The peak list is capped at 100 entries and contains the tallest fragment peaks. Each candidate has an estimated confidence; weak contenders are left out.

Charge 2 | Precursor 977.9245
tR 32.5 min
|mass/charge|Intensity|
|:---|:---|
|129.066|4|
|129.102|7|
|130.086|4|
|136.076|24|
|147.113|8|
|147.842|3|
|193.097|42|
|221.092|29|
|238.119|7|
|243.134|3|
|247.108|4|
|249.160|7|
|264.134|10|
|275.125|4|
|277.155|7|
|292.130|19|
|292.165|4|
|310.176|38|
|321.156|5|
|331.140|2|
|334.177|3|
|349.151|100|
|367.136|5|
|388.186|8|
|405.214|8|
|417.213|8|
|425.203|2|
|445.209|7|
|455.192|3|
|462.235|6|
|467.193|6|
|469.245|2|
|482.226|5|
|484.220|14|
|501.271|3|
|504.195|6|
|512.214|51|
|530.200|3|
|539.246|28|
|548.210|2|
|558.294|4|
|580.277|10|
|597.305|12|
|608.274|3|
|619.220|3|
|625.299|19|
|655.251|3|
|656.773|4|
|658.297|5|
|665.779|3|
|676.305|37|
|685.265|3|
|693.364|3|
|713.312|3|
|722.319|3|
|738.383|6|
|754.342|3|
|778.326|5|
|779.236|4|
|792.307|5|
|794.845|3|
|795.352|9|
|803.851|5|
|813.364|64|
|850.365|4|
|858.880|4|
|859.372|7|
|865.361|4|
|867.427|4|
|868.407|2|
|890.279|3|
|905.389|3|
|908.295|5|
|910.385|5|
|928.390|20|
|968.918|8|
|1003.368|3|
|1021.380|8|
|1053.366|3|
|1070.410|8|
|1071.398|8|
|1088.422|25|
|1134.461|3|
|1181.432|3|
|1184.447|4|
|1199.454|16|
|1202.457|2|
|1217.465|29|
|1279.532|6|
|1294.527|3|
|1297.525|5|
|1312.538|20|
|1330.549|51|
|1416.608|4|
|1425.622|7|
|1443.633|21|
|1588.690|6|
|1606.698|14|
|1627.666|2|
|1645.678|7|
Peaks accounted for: 129.102 y1-18, 130.086 y1-17, 136.076 immonium Y, 147.113 y1, 193.097 a2, 221.092 b2, 243.134 internal LE, 249.160 internal YI-28, 264.134 internal YQ-28, 275.125 internal HH, 277.155 internal YI, 292.130 internal YQ, 292.165 y2-18, 310.176 y2, 321.156 a3, 331.140 b3-18, 349.151 b3, 367.136 internal HGGD, 405.214 internal QYI, 425.203 y3, 455.192 internal YQY, 482.226 y4, 484.220 a4, 512.214 b4, 539.246 y5, 597.305 a5, 608.274 b5-17, 625.299 b5, 656.773 y11-18^2+, 658.297 y6-18, 665.779 y11^2+, 676.305 y6, 713.312 y12-18^2+, 722.319 y12^2+, 738.383 b6, 794.845 y13-18^2+, 795.352 y7-18, 803.851 y13^2+, 813.364 y7, 858.880 y14-18^2+, 859.372 y14-17^2+, 867.427 b7, 910.385 y8-18, 928.390 y8, 968.918 prec-18^2+, 1070.410 y9-18, 1071.398 y9-17, 1088.422 y9, 1199.454 y10-18, 1217.465 y10, 1279.532 b10, 1312.538 y11-18, 1330.549 y11, 1416.608 b11, 1425.622 y12-18, 1443.633 y12, 1588.690 y13-18, 1606.698 y13, 1627.666 b14-18, 1645.678 b14
Candidates:
1. GYQYILEC(cam)DHHGGDYK | 99%
PTMs: carbamidomethylation on C8
Elemental formula: C86H119N23O28S
Calculated mass: 1953.8316 Da
Precursor error: +1.5 ppm
Matched intensity: 84%
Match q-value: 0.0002
Source protein: Beta-crystallin A3 (CRYBA1, P11843)
Location: 178-193
Protein's organism: Bos taurus
Neutral mass: 1953.834 Da
Stretches of unproven order: G1-Y2

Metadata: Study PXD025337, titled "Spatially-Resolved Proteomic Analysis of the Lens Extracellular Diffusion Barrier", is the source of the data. The sample was prepared from Bos taurus. Experimental condition: material: lens cortex (laser capture microdissected). Protein cleavage by trypsin. Fragmentation: HCD; instrument: Q Exactive Plus.